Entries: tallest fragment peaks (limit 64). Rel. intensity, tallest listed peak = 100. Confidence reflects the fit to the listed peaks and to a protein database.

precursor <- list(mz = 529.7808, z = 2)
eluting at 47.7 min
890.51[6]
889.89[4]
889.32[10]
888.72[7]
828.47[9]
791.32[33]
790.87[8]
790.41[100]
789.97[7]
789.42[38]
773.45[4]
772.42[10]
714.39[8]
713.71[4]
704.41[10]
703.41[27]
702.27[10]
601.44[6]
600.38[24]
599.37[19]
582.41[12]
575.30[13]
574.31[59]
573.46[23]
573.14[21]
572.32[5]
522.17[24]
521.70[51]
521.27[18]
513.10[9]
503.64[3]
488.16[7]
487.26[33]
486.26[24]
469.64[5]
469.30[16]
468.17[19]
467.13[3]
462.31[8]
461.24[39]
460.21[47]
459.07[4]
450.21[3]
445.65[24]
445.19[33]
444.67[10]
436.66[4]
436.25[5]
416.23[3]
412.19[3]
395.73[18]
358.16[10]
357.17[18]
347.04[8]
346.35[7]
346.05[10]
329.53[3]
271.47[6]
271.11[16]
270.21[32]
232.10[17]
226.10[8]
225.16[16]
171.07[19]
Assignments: 232.10 is y2 +GR, 346.05 is y3 +N, 460.21 is y4 +N, 702.27 is y6 +EI, 789.42 is y7 +S, 445.19 is y8++ +V, 171.07 is b2 +GL, 270.21 is b3 +V, 357.17 is b4 +S, 486.26 is b5 +E, 599.37 is b6 +I, 468.17 is b5-H2O, 521.70 is prec-NH3++
Rank 1: GLVSEINNGR
Probability: 99%
Chemical formula: C43H75N15O16; Calculated mass: 1057.5516 Da; Precursor mass error: -4.3 ppm; Intensity explained: 32%; Bond coverage: 7 of 9

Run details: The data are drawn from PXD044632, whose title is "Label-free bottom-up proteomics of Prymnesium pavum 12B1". The sample comes from Prymnesium parvum. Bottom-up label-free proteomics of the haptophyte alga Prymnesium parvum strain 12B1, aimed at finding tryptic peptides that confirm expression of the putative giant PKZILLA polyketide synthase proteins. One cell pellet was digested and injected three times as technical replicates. Recorded for this sample: strain: 12B1; material: lyophilized cell pellet; extract: tryptic peptides (urea/SDS lysate). Peptides were produced with trypsin as the protease. Spectra were acquired by CID fragmentation; the instrument was Orbitrap Fusion. Fragment masses are of low resolution, good to about 0.5 m/z.